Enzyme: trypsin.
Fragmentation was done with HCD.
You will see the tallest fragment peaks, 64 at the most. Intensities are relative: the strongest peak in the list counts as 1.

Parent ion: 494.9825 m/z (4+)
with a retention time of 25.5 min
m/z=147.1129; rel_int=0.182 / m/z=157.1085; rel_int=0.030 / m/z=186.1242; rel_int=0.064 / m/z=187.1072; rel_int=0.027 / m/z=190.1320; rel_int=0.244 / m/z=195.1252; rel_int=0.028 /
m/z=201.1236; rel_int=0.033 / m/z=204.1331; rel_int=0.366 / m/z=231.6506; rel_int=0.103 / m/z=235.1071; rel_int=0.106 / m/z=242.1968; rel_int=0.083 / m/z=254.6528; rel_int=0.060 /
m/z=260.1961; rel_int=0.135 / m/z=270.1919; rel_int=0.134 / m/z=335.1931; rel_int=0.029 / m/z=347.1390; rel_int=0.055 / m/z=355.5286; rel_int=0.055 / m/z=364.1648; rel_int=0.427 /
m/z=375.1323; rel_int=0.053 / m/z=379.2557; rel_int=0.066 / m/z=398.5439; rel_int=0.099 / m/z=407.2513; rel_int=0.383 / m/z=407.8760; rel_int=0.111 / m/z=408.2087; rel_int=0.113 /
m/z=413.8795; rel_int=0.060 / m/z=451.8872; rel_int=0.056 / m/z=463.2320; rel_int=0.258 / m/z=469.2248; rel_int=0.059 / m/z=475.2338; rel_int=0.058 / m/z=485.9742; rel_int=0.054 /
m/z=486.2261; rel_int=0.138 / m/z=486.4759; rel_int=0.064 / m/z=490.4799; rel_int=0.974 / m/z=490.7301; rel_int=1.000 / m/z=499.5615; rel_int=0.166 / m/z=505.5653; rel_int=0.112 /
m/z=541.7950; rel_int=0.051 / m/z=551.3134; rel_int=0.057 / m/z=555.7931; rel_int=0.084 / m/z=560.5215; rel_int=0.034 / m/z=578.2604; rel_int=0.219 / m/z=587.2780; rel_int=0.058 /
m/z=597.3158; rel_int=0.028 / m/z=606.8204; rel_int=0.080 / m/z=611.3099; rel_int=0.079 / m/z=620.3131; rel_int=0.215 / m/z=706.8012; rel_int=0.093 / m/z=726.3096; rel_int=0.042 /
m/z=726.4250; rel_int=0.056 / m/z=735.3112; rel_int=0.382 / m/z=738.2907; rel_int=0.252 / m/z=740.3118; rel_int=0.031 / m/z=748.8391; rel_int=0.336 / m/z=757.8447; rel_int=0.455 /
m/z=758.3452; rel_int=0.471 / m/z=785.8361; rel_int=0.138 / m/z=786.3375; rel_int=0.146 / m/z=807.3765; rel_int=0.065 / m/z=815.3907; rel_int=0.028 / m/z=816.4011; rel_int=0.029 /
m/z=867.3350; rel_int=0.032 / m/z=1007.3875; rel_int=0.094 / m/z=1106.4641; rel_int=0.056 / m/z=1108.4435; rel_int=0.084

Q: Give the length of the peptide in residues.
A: It has 16 residues.

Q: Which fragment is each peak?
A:
147.1129 y1+
204.1331 y2+
364.1648 y3+
463.2320 y4+
578.2604 y5+
738.2907 y6+
867.3350 y7+
706.8012 y11++
735.3112 y12++
785.8361 y13++
270.1919 b2+
407.2513 b3+
254.6528 b4++
555.7931 b9++
620.3131 b10++
413.8795 b10+++
757.8447 b12++
505.5653 b12+++
807.3765 b13++
186.1242 y2-H2O+
187.1072 y2-NH3+
347.1390 y3-NH3+
726.3096 y12-H2O++
195.1252 b3-H2O++
611.3099 b10-H2O++
748.8391 b12-H2O++
242.1968 a2+
379.2557 a3+
490.4799 precursor-H2O++++
490.7301 precursor-NH3++++
375.1323 int C(+57.02)DV
758.3452 b12++ isotope
786.3375 y13++ isotope

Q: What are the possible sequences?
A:
1. RIHTGERPYEC(+57.02)DVC(+57.02)GK: very strong

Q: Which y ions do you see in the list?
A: y1, y2, y3, y4, y5, y6, y7, y11, y12 and y13.

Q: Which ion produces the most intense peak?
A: That's precursor-NH3++++ at m/z 490.7301, in other words the whole peptide after loss of ammonia.

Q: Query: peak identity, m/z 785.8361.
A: Ion: y13++. m/z: 785.8361. Corresponds to the last 13 residues (TGERPYECDVCGK), charge 2+.

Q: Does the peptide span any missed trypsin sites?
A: Missed sites: 1, after R1.